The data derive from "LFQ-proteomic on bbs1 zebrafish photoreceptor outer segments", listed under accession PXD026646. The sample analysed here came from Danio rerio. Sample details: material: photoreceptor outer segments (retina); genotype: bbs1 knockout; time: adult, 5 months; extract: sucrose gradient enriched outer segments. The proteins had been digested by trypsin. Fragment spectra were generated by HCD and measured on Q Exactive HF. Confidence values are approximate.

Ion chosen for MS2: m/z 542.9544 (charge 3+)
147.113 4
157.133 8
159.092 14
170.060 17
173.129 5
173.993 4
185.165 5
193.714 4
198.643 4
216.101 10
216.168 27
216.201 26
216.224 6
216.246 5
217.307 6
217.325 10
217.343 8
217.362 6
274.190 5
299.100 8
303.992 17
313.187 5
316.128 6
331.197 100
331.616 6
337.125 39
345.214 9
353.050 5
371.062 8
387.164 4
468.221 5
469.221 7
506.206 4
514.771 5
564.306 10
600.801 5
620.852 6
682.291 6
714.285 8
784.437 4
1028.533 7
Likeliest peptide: WEAIVGSTHSLTPTK (0.90)
Modifications: none | Share of listed intensity explained: 15% | Bonds covered: 6 of 14 | Source protein: Syntaxin-binding protein 1 (stxbp1a, A0A0R4IQM9) | Taxon: Danio rerio | Observed mass: 1625.841 Da | Residues the ladder does not order: W1-E2, G6-T12, P13-T14
Peak labels: 159.092 (W immonium); 564.306 (y11(2+)); 345.214 (y3); 1028.533 (y10); 316.128 (b2); 620.852 (y12(2+)); 514.771 (y10(2+)); 387.164 (b3); 147.113 (y1)